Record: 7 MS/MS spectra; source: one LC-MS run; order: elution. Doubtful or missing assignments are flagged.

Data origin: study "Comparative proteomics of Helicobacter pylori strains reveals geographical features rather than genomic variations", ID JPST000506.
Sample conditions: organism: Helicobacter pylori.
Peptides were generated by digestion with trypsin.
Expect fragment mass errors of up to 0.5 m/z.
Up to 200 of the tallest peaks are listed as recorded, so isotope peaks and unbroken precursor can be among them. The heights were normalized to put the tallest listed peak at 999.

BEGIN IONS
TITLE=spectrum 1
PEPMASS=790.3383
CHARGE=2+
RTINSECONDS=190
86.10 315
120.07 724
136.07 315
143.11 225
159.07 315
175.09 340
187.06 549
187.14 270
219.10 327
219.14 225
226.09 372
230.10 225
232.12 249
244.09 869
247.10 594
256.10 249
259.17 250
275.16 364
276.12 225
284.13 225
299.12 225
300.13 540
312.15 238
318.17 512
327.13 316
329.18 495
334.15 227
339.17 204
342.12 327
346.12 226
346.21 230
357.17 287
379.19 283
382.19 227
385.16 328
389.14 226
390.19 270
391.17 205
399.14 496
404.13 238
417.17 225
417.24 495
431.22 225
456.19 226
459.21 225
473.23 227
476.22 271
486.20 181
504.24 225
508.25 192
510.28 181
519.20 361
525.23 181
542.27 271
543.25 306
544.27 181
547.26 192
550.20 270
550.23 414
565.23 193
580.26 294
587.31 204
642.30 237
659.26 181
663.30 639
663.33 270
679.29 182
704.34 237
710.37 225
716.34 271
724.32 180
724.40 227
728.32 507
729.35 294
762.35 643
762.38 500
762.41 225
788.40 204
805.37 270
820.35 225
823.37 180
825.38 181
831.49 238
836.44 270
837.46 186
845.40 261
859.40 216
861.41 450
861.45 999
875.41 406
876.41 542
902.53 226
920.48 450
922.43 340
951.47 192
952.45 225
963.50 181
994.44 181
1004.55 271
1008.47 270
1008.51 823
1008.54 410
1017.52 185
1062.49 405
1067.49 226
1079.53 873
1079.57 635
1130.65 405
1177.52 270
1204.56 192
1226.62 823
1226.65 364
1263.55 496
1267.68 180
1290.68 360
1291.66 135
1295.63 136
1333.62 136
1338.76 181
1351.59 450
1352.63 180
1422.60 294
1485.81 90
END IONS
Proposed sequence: ASASSDWFWYFGR
Confidence: 90%
PTMs: none; Molecular formula: C76H94N18O20; Precursor error: -17.2 ppm; Residues the ladder does not order: A1-A3
Matched peaks: 120.07 -> imm. F, 136.07 -> imm. Y, 175.09 -> y1, 230.10 -> b3, 232.12 -> y2, 299.12 -> b4-H2O, 379.19 -> y3, 404.13 -> b5, 519.20 -> b6, 525.23 -> y4-NH3, 542.27 -> y4, 710.37 -> y5-H2O, 728.32 -> y5, 729.35 -> y5 isotope, 875.41 -> y6, 1263.55 -> y9

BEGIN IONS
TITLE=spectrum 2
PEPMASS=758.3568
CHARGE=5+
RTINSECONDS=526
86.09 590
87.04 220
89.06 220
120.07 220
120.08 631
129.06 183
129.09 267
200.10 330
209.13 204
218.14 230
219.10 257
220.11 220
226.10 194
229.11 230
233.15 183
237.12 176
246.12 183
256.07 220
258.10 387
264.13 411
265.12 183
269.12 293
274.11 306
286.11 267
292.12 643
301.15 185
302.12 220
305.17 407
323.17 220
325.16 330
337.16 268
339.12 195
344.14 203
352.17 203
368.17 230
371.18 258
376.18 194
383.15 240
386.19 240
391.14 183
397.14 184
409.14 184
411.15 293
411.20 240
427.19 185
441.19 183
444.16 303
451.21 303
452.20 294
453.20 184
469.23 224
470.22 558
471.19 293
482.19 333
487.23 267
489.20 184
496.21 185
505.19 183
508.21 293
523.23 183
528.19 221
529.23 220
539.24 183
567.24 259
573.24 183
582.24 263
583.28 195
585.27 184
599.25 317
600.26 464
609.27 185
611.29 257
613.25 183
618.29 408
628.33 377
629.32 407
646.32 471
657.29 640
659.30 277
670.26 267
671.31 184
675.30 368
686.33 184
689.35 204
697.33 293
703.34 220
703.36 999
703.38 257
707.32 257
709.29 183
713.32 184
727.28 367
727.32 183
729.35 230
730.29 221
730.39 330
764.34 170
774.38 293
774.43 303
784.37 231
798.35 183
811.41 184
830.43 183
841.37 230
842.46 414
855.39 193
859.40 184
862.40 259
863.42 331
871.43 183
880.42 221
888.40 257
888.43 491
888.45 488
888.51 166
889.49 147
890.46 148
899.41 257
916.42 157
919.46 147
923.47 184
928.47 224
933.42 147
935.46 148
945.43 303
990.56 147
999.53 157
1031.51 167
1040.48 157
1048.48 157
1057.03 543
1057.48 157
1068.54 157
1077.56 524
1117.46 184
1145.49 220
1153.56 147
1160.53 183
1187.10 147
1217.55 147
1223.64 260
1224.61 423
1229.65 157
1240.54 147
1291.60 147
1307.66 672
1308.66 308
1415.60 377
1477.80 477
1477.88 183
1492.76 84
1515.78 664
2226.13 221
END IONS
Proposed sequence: QASVTMGPSGNGGAAGAFLDAALAQHVFNSANAGNDLSAK
Confidence: 80%
Not ruled out: AQSVTMGPSGNGGAAGAFLDAALAQHVFNSANAGNDLSAK (confidence 5%)
The peaks leave doubt about the order of one residue pair.
Matched peaks under the best match: 86.09 -> imm. L/I, 120.08 -> imm. F, 129.09 -> y1-H2O, 200.10 -> b2, 218.14 -> y2, 269.12 -> b3-H2O, 305.17 -> y3, 368.17 -> b4-H2O, 386.19 -> b4, 469.23 -> b5-H2O, 470.22 -> b5-NH3, 487.23 -> b5, 600.26 -> b6-H2O, 618.29 -> b6, 657.29 -> b7-H2O, 675.30 -> b7, 686.33 -> y7-H2O, 841.37 -> b9-H2O, 859.40 -> b9, 871.43 -> y9-H2O, 899.41 -> b10-NH3, 916.42 -> b10, 1057.48 -> y21++, 1240.54 -> b27++, 1291.60 -> y13-NH3

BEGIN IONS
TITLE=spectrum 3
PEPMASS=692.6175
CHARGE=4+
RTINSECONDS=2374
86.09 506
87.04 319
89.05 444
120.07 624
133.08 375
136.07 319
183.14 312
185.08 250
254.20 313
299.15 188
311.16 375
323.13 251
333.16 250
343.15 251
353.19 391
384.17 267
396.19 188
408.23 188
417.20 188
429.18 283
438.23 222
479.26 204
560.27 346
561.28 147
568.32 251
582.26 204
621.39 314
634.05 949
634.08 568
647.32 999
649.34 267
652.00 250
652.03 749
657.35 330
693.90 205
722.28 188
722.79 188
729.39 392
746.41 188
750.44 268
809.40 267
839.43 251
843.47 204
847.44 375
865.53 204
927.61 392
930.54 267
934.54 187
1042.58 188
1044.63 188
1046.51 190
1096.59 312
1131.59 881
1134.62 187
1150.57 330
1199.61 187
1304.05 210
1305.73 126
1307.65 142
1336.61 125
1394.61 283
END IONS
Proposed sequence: SPPLLLEIANPSETPITFSLSGGIADK
Confidence: 85%
Not ruled out: SPPLLLEIANPSQTPITFSLSGGIADK picked at isotope +1 (confidence 5%)
Another sequence also explains some of the peaks.
PTMs: none; Molecular formula: C125H203N29O41; Precursor error: -10.2 ppm; Residues the ladder does not order: S1-P2, P3-L6, I8-A9, N10-T14, P15-F18, S19-L20, G22-I24, A25-K27
Matched peaks under the best match: 86.09 -> imm. L/I, 120.07 -> imm. F, 185.08 -> b2, 254.20 -> a3, 333.16 -> y3, 429.18 -> y4-NH3, 560.27 -> y6, 561.28 -> y6 isotope, 621.39 -> b6, 647.32 -> y7, 722.79 -> b14-H2O++, 750.44 -> b7, 847.44 -> y9, 934.54 -> b9, 1305.73 -> y13

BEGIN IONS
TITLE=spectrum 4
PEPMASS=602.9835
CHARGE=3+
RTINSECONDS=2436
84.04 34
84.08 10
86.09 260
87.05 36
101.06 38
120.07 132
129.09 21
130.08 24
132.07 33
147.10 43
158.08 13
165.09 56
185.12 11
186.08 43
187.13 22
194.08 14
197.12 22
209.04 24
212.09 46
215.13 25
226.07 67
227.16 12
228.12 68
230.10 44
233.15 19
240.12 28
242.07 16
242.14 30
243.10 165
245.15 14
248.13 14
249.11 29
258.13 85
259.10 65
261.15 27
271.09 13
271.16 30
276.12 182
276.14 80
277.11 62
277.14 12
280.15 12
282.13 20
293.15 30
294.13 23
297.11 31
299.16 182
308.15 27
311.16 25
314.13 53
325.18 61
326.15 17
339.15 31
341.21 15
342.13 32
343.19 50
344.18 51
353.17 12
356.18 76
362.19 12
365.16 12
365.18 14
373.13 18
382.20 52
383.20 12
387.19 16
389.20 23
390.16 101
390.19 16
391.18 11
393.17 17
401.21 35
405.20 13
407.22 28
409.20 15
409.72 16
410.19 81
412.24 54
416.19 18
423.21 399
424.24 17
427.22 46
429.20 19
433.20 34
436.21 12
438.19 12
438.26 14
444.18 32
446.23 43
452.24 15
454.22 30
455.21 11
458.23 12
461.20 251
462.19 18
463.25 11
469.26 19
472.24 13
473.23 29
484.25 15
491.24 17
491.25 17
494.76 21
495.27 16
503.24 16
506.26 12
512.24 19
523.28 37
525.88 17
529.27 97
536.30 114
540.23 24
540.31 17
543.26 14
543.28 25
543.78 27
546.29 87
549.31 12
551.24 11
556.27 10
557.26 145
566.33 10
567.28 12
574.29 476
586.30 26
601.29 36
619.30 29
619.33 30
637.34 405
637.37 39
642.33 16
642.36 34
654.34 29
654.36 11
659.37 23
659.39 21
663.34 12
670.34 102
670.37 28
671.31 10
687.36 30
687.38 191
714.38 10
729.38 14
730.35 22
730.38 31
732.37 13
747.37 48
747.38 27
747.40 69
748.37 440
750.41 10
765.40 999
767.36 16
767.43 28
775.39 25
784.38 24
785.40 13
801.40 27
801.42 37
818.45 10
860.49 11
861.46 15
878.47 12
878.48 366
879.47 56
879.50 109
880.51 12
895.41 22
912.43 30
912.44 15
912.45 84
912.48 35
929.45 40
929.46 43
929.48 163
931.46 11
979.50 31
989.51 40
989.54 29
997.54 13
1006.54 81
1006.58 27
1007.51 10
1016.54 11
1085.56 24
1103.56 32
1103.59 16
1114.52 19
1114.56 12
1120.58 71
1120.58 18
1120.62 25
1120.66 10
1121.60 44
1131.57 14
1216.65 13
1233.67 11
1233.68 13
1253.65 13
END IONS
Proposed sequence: KEQTSILELPESASFK
Confidence: 90%
PTMs: none; Molecular formula: C80H131N19O28; Precursor error: -6.9 ppm; Residues the ladder does not order: K1-E2, Q3-S5, L7-E8, P10-F15
Matched peaks: 86.09 -> imm. L/I, 120.07 -> imm. F, 147.10 -> y1, 240.12 -> b2-H2O, 258.13 -> b2, 276.12 -> y2-H2O, 546.29 -> a5, 557.26 -> b5-NH3, 574.29 -> b5, 670.34 -> b6-NH3, 687.38 -> b6, 747.40 -> y7-H2O, 748.37 -> b14-H2O++ or y7-NH3, 765.40 -> y7, 775.39 -> y14++, 878.48 -> y8, 879.47 -> y8 isotope, 912.45 -> b8-NH3, 929.48 -> b8, 1120.58 -> y10

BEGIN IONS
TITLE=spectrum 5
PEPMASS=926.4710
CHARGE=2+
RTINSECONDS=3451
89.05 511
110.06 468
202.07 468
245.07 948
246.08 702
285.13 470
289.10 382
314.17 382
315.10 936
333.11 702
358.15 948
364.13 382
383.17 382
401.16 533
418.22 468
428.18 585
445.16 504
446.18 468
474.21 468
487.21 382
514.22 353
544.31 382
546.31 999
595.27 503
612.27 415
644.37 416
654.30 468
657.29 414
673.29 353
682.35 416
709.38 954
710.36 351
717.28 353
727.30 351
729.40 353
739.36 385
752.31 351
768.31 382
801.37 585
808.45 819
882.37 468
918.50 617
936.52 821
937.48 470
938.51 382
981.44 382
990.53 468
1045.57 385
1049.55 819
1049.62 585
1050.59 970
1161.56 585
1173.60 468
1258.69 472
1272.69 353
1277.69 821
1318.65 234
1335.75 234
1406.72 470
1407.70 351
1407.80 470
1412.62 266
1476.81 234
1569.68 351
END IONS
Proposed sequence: MNSIEDIIQVYNSVVK
Confidence: 99%
PTMs: none; Molecular formula: C81H134N20O27S; Precursor error: -9.4 ppm; Residues the ladder does not order: M1-S3, D6-I7, N12-K16
Matched peaks: 315.10 -> b3-H2O, 333.11 -> b3, 418.22 -> a4, 428.18 -> b4-H2O, 546.31 -> y5, 673.29 -> b6-NH3, 709.38 -> y6, 710.36 -> y6 isotope, 808.45 -> y7, 936.52 -> y8, 937.48 -> y8 isotope, 1049.55 -> y9, 1277.69 -> y11, 1406.72 -> y12, 1407.70 -> y12 isotope

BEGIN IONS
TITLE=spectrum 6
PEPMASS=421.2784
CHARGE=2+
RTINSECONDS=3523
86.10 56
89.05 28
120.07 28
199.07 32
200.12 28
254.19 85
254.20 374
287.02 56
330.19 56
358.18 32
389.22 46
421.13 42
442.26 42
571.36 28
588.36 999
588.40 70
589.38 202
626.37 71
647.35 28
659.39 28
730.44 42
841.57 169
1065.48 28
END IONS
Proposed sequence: RPISKLK
Confidence: 60%
Matched peaks: 86.10 -> imm. L/I, 254.20 -> b2, 571.36 -> y5-NH3, 588.36 -> y5

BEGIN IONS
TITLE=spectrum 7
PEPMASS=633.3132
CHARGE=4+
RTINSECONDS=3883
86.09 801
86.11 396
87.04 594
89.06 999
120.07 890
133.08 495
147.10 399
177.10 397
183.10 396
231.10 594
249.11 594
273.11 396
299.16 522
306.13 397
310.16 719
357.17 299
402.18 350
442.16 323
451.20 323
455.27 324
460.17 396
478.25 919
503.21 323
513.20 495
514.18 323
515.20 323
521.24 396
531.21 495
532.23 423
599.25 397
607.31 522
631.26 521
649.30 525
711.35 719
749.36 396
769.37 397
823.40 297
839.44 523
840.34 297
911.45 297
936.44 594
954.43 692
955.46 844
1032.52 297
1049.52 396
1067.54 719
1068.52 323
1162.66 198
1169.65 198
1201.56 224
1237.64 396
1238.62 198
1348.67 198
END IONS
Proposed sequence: EFNSAVFTGLVQGIIDQSQSVYK
Confidence: 90%
PTMs: none; Molecular formula: C114H176N28O37; Precursor error: -20.3 ppm; Residues the ladder does not order: F2-Q12, G13-I14, S18-V21
Matched peaks: 86.09 -> imm. L/I, 120.07 -> imm. F, 147.10 -> y1, 249.11 -> a2, 310.16 -> y2, 460.17 -> b4-H2O, 531.21 -> b5-H2O, 631.26 -> b6-NH3, 711.35 -> y6, 839.44 -> y7, 840.34 -> y7 isotope, 936.44 -> b9-NH3 or y8-H2O, 954.43 -> y8, 1049.52 -> b10-NH3 or y9-H2O, 1067.54 -> y9, 1068.52 -> y9 isotope, 1162.66 -> y10-H2O, 1201.56 -> y22++, 1237.64 -> y11, 1238.62 -> y11 isotope, 1348.67 -> y12-NH3